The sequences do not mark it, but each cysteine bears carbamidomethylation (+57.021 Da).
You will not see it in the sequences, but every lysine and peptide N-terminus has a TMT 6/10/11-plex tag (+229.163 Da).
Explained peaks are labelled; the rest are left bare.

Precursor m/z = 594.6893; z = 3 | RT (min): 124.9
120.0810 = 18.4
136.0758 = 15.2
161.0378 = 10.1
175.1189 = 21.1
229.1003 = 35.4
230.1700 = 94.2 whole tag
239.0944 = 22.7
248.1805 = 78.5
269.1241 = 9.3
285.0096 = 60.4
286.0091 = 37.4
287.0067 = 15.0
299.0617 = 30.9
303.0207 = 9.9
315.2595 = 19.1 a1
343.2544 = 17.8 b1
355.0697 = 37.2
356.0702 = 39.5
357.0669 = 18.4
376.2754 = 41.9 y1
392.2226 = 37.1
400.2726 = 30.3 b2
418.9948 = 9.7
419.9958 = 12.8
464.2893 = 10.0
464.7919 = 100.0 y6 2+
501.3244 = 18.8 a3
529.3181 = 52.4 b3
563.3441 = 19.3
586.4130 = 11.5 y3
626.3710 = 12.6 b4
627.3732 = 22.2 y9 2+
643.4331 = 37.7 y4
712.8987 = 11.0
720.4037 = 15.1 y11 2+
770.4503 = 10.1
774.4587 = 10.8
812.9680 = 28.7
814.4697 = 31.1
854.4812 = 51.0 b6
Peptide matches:
  IGEPIDERGPIK	0.99
Precursor error: +0.4 ppm | Explained intensity: 45% | Cleavages seen: 8 of 11 | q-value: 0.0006 | From protein: ATP synthase F(1) complex subunit beta, mitochondrial (ATP5F1B, P06576) | Protein positions: 148-159 | Protein's organism: Homo sapiens | Measured neutral mass: 1781.046 Da | Peptide ends: one end was not made by the enzyme

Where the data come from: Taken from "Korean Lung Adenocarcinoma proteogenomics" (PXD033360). Species of origin: Homo sapiens. Experimental condition: material: lung tissue; clinical group: never-smoker lung adenocarcinoma without EGFR or ALK alteration; extract: tryptic peptides, high-pH reversed-phase fraction, global proteome; fraction: 14. The sample was digested using trypsin. The measurements used Q Exactive as the mass spectrometer and HCD for fragmentation.